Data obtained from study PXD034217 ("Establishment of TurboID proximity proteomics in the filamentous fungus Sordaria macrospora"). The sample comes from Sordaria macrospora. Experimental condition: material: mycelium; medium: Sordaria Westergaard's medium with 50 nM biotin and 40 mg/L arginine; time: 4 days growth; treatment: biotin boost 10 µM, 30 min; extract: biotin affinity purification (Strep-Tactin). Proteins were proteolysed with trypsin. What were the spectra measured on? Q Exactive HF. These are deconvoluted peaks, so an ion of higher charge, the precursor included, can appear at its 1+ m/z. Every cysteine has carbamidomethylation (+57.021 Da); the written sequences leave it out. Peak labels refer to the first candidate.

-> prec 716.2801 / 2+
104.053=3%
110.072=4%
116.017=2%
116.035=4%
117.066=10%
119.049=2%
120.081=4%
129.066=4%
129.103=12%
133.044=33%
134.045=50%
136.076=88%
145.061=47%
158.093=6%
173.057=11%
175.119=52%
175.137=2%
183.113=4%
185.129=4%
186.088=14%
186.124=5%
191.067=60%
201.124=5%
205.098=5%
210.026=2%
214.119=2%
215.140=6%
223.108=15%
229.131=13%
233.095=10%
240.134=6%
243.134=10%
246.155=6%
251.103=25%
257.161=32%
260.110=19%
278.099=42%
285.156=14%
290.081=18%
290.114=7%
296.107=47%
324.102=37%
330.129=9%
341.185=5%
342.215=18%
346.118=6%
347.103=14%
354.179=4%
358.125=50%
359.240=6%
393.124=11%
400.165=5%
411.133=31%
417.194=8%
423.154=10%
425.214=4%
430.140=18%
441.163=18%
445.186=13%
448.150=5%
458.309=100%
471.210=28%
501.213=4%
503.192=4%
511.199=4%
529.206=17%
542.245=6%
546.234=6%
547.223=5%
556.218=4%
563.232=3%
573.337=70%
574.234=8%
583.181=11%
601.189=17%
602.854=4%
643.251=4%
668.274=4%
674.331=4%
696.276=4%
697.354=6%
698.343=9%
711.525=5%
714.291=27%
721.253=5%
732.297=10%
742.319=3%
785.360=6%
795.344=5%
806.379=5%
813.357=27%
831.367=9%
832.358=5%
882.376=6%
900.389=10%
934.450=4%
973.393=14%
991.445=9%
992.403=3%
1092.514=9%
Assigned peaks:
* 134.045 = y1 +D
* 191.067 = y2 +G
* 278.099 = y3 +S
* 441.163 = y4 +Y
* 601.189 = y5 +C
* 129.066 = b2 +AG
* 186.088 = b3 +G
* 285.156 = b4 +V
* 445.186 = b5 +C
* 574.234 = b6 +E
* 732.297 = b8 +GT
* 831.367 = b9 +V
* 116.035 = y1-H2O
* 173.057 = y2-H2O
* 423.154 = y4-H2O
* 583.181 = y5-H2O
* 556.218 = b6-H2O
* 714.291 = b8-H2O
* 813.357 = b9-H2O
* 973.393 = b10-H2O
* 158.093 = a3
* 257.161 = a4
* 417.194 = a5
* 546.234 = a6
* 214.119 = int. GGV
* 347.103 = int. CEG
* 393.124 = int. CYS-H2O
* 411.133 = int. CYS
* 448.150 = int. CEGT
* 133.044 = Imm-C(cam)
* 136.076 = Imm-Y
Best match: AGGVCEGTVCYSGD
Certainty: confident, 99%
Modifications: only the fixed ones
Molecular formula: C56H86N16O24S2
Calculated mass: 1430.5442 Da
Share of listed intensity explained: 41%
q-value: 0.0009
Protein's organism: Sordaria macrospora
Neutral mass: 1430.546 Da
Cleavage: one end was not made by the enzyme